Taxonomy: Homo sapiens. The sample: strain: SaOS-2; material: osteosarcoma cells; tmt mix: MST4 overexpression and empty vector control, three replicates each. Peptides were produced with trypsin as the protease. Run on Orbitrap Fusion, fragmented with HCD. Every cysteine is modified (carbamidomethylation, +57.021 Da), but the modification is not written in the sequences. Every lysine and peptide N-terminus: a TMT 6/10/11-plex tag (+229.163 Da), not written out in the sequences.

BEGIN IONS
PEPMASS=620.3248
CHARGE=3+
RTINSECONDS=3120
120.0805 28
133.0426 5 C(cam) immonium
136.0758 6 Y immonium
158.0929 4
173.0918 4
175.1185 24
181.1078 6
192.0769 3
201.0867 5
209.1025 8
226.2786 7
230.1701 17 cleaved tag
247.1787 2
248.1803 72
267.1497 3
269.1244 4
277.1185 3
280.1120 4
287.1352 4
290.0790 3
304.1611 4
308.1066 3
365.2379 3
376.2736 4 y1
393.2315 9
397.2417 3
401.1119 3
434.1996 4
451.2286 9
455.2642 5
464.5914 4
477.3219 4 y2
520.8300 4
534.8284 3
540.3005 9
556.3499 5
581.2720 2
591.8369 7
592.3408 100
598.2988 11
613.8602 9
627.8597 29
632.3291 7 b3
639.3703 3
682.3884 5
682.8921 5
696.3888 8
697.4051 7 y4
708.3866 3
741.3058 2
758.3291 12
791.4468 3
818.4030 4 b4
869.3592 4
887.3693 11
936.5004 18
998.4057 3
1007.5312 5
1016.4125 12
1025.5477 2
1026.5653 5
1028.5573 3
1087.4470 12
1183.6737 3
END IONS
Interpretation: CIEWMGGVGYTK
Estimated probability: 0.90
Bond coverage: 5 of 11
Order not shown by the fragments: C1-E3, M5-V8, G9-Y10